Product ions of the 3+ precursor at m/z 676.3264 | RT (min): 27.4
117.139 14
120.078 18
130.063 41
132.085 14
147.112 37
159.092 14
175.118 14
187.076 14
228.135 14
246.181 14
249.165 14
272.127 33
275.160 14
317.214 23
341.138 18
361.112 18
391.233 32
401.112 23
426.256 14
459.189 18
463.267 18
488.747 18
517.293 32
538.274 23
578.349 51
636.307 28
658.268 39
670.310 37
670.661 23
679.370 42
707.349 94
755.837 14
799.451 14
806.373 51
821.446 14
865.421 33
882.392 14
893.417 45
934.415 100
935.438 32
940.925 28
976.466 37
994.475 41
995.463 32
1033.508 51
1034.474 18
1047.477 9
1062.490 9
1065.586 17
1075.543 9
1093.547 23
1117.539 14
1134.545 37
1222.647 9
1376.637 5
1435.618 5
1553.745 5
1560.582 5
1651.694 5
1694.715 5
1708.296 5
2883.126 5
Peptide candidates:
- RYAGSTAWTVQEC[Carbamidomethyl]AEAVK - 99%
Mods: carbamidomethylation on C13 | Chemical formula: C87H135N25O29S | Precursor mass error: -0.2 ppm | Intensity explained: 51% | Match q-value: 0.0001 | Measured neutral mass: 2025.957 Da | Residues whose order the peaks leave open: R1-T6, E12-C13, A14-E15
Marked peaks:
147.11  y1
159.09  imm. W
228.14  int(VQ)
246.18  y2
317.21  y3
517.29  y5
538.27  b10-H2O++
636.31  b6
670.66  prec-NH3+++
707.35  b7
755.84  b13++
806.37  y7
882.39  b16-H2O++
893.42  b8
934.42  y8
940.93  b17++
976.47  b9-H2O
994.48  b9
1033.51  y9
1075.54  b10-H2O
1093.55  b10
1117.54  y10-NH3
1134.55  y10

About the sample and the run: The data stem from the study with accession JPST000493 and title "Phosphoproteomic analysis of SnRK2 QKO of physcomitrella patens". The sample: organism: Physcomitrella patens. The enzyme used for digestion was trypsin. Instrument for these spectra: TripleTOF 5600.